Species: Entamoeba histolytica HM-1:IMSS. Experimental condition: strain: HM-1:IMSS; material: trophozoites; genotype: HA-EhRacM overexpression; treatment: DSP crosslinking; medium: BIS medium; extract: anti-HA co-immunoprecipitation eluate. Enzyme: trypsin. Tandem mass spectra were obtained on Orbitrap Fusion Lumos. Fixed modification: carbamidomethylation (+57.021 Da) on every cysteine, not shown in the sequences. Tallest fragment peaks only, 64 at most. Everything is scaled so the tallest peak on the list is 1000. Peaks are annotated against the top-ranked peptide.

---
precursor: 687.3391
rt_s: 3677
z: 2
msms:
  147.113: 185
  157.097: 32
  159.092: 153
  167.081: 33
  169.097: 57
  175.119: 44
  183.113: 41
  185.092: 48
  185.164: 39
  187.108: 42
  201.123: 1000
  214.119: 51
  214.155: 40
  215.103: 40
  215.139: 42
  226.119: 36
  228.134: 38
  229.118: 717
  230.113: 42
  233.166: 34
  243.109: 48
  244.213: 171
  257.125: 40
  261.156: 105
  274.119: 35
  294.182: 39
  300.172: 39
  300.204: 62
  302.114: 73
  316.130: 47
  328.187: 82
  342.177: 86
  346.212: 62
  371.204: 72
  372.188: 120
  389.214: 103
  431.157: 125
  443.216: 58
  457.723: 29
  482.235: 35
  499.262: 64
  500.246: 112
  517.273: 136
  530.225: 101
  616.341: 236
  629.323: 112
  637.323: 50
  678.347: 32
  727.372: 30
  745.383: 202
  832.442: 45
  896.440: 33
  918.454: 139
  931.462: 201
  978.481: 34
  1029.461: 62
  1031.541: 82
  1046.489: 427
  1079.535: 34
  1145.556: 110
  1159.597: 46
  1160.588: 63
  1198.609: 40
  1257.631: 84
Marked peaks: 147.113 -> y1; 261.156 -> y2; 389.214 -> y3; 517.273 -> y4; 616.341 -> y5; 745.383 -> y6; 931.462 -> y7; 1046.489 -> y8; 1145.556 -> y9; 229.118 -> b2; 328.187 -> b3; 443.216 -> b4; 371.204 -> y3-H2O; 372.188 -> y3-NH3; 499.262 -> y4-H2O; 500.246 -> y4-NH3; 727.372 -> y6-H2O; 457.723 -> y7-NH3++; 1029.461 -> y8-NH3; 201.123 -> a2; 187.108 -> int(VD-CO); 215.103 -> int(VD); 228.134 -> int(VQ); 243.109 -> int(QN); 257.125 -> int(QQ); 274.119 -> int(DW-CO); 302.114 -> int(DW); 316.130 -> int(WE); 431.157 -> int(DWE); 530.225 -> int(VDWE); 159.092 -> imm(W)
Rank 1: DLVDWEVQQNK
Match confidence: 99%
Not ruled out: n/a
Chemical formula: C60H92N16O21; Calculated mass: 1372.6623 Da; Precursor error: +1.0 ppm; Explained intensity: 72%; Bonds covered: 9 of 10; Precursor neutral mass: 1372.664 Da